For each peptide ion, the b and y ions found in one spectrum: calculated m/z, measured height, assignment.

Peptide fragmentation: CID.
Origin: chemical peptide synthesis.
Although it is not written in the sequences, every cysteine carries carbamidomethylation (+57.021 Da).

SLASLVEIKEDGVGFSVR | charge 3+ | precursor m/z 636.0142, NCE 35
181.113 1 [y3++]; 201.123 5 [b2]; 272.160 3 [b3]; 274.187 2 [y2]; 283.158 1 [y5++]; 332.692 1 [y6++]; 359.193 1 [b4]; 361.203 6 [y7++]; 361.219 6 [y3]; 418.717 1 [y8++];
471.287 1 [b9++]; 472.277 7 [b5]; 483.238 1 [y9++]; 508.288 14 [y4]; 535.808 3 [b10++]; 547.285 10 [y10++]; 565.309 60 [y5]; 571.345 8 [b6]; 593.322 4 [b11++]; 603.828 9 [y11++];
621.832 6 [b12++]; 664.378 3 [y6]; 668.349 21 [y12++]; 671.367 36 [b13++]; 699.877 17 [b14++]; 700.388 17 [b7]; 717.883 23 [y13++]; 721.399 5 [y7]; 773.412 6 [b15++]; 774.425 12 [y14++];
813.472 6 [b8]; 816.928 4 [b16++]; 817.941 27 [y15++]; 836.426 3 [y8]; 853.460 100 [y16++]; 866.462 1 [b17++]; 910.002 1 [y17++]; 941.567 1 [b9]; 965.469 4 [y9]; 1070.609 1 [b10];
1093.564 1 [y10]; 1185.636 1 [b11]; 1206.648 1 [y11]; 1242.658 4 [b12]; 1335.690 1 [y12]; 1341.726 1 [b13]; 1398.747 1 [b14]

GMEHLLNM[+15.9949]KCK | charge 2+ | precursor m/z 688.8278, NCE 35
307.143 18 [y2]; 318.112 9 [b3]; 341.173 1 [b6++]; 398.195 1 [b7++]; 405.204 1 [y6++]; 435.238 6 [y3]; 455.171 17 [b4]; 461.746 1 [y7++]; 471.712 1 [b8++]; 530.276 55 [y8++];
535.760 5 [b9++]; 568.255 60 [b5]; 582.274 12 [y4]; 594.797 10 [y9++]; 615.775 22 [b10++]; 660.317 8 [y10++]; 681.339 100 [b6]; 696.317 13 [y5]; 795.382 12 [b7]; 809.401 47 [y6];
922.485 28 [y7]; 942.417 8 [b8]; 1059.544 8 [y8]; 1070.512 21 [b9]; 1188.586 2 [y9]; 1230.543 2 [b10]

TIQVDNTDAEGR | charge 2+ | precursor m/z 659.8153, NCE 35
215.139 4 [b2]; 232.140 6 [y2]; 343.198 20 [b3]; 361.183 5 [y3]; 381.672 1 [y7++]; 432.220 7 [y4]; 439.186 1 [y8++]; 442.266 10 [b4]; 547.247 10 [y5]; 552.749 100 [y10++];
557.293 7 [b5]; 609.291 1 [y11++]; 648.295 10 [y6]; 671.336 1 [b6]; 762.338 12 [y7]; 772.384 3 [b7]; 877.365 36 [y8]; 887.411 3 [b8]; 958.448 5 [b9]; 976.433 40 [y9];
1087.490 11 [b10]; 1104.492 23 [y10]; 1144.512 1 [b11]

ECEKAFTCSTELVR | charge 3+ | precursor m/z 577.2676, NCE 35
175.119 11 [y1]; 194.139 1 [y3++]; 258.661 5 [y4++]; 274.113 28 [b4++]; 274.187 28 [y2]; 290.081 6 [b2]; 309.184 16 [y5++]; 309.631 16 [b5++]; 352.701 8 [y6++]; 383.165 4 [b6++];
387.271 51 [y3]; 419.123 4 [b3]; 432.716 44 [y7++]; 433.689 33 [b7++]; 483.240 73 [y8++]; 513.705 16 [b8++]; 516.314 83 [y4]; 547.218 14 [b4]; 556.774 34 [y9++]; 557.221 25 [b9++];
592.292 7 [y10++]; 607.744 4 [b10++]; 617.362 65 [y5]; 618.255 28 [b5]; 656.340 28 [y11++]; 672.266 13 [b11++]; 704.394 100 [y6]; 720.861 49 [y12++]; 728.808 8 [b12++]; 765.324 20 [b6];
778.342 17 [b13++]; 864.424 30 [y7]; 866.371 13 [b7]; 965.472 9 [y8]; 1026.402 4 [b8]; 1113.434 1 [b9]; 1440.715 1 [y12]

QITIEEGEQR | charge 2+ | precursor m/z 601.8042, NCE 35
175.119 4 [y1]; 242.150 9 [b2]; 303.178 9 [y2]; 309.646 1 [y5++]; 343.198 5 [b3]; 374.167 1 [y6++]; 430.709 13 [y7++]; 432.220 6 [y3]; 456.282 4 [b4]; 481.233 13 [y8++];
489.242 47 [y4]; 537.775 1 [y9++]; 585.324 12 [b5]; 618.284 46 [y5]; 714.367 4 [b6]; 747.327 100 [y6]; 771.388 1 [b7]; 860.411 15 [y7]; 900.431 1 [b8]; 961.458 50 [y8];
1028.490 4 [b9]; 1074.543 1 [y9]